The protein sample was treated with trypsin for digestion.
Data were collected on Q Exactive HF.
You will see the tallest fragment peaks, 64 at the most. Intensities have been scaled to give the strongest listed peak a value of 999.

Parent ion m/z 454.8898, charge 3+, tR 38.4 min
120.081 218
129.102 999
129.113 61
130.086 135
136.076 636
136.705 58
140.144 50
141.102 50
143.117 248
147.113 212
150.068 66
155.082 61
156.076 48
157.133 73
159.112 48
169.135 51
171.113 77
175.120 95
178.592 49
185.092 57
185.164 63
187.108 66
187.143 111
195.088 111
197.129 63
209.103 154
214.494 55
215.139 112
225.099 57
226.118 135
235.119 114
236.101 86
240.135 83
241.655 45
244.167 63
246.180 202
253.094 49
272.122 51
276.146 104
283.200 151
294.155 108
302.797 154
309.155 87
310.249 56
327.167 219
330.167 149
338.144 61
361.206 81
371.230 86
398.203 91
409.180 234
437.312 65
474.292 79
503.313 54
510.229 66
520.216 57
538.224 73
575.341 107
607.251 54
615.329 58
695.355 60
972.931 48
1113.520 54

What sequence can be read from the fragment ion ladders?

The precursor ion at m/z 454.8898 carries charge 3+, so its neutral mass is 1361.648 Da.

y series from the C-terminal end, starting value H2O + H+ (19.018):
y1 147.113: +128.095 = K
y2 246.180: +99.067 = V
y3 361.206: +115.026 = D
y4 474.292: +113.086 = L/I
y5 575.341: +101.049 = T
Whole peptide (MH+) minus the last y ion: 787.31 = a gap of unknown composition

From the N-terminus, the b series, with one proton (1.007) as its origin:
b2 195.088: +194.081 = a gap consistent with G + H
b3 294.155: +99.067 = V
b4 409.180: +115.025 = D
b5 538.224: +129.044 = E

Between the cleavages of b 538.224 and y 575.341, by the precursor mass: 250.10 = a gap consistent with C + F, or S + Y

From these steps alone: (194.081 Da)VDE(250.10 Da)TLDVK. L = Leu or Ile.

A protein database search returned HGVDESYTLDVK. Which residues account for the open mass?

194.081 = HG (calculated 194.080)
250.10 = SY (calculated 250.095)
Calculated mass 1361.646 Da; observed 1361.648 Da.

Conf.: 99%
Ions assigned:
129.102: y1-H2O
136.076: imm(Y)
409.180: b4
147.113: y1
246.180: y2
330.167: int TLD
130.086: y1-NH3
195.088: b2
294.155: b3
575.341: y5
276.146: b3-H2O
361.206: y3
474.292: y4
538.224: b5
510.229: a5
520.216: b5-H2O
607.251: b6-H2O
272.122: int GVD